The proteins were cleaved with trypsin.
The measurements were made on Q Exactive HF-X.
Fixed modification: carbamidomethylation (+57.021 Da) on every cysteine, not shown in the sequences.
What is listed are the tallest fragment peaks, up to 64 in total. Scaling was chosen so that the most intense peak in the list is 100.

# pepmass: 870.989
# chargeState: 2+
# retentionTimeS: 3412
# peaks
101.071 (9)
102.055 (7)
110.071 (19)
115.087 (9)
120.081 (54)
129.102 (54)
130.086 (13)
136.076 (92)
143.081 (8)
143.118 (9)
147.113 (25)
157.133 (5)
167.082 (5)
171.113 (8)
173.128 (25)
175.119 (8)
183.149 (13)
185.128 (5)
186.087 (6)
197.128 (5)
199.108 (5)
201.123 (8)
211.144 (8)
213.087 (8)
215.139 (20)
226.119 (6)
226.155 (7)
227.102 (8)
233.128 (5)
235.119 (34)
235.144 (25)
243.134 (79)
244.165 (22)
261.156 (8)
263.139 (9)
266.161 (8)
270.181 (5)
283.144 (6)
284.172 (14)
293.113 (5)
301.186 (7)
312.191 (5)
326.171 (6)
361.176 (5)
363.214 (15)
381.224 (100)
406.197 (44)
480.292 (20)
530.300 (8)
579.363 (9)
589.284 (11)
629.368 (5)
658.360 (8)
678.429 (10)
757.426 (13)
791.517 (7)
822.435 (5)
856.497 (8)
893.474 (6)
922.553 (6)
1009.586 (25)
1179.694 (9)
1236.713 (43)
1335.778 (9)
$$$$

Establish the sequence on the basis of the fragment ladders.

At charge 2+, a precursor m/z of 870.989 gives a neutral mass of 1739.963 Da.

y ions: C-terminus first, starting mass water plus a proton (19.018):
y1 147.113: +128.095 = K
y2 284.172: +137.059 = H
y3 381.224: +97.052 = P
y4 480.292: +99.068 = V
y5 579.363: +99.071 = V
y6 678.429: +99.066 = V
y7 791.517: +113.088 = L/I
y8 922.553: +131.036 = M
y9 1009.586: +87.033 = S
y11 1179.694: +170.108 = possibly A + V, or G + L/I
y12 1236.713: +57.019 = G
y13 1335.778: +99.065 = V
MH+ minus the last y ion: 405.19 = residues left unassigned

b series (read from the N-terminus; start 1.007, a proton):
b2 243.134: +242.127 = possibly E + L/I, or K + N
b3 406.197: +163.063 = Y

Partial sequence: (242.127 Da)YVG(170.108 Da)SMLVVVPHK. L is written for L/I.

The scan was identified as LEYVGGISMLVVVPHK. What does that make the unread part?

LE weighs 242.127, for the gap of 242.127.
GI weighs 170.106, for the gap of 170.108.
Whole peptide: calculated 1739.964 Da, measured 1739.963.

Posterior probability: 0.99
Identified fragments: y3 at 381.22 | Y immonium at 136.08 | b2 at 243.13 | y1-H2O at 129.10 | b3 at 406.20 | y12 at 1236.71 | internal PH at 235.12 | internal YV-CO at 235.14 | internal IS-CO at 173.13 | y9 at 1009.59 | y1 at 147.11 | a2 at 215.14 | y4 at 480.29 | H immonium at 110.07 | y3-H2O at 363.21 | y2 at 284.17 | y1-NH3 at 130.09 | y6 at 678.43 | y13 at 1335.78 | y5 at 579.36 | y11 at 1179.69 | internal YV at 263.14 | internal GI-CO at 143.12 | y2-H2O at 266.16 | internal GI at 171.11 | internal IS at 201.12 | E immonium at 102.06 | y7 at 791.52 | y8 at 922.55 | internal VP at 197.13 | internal EY at 293.11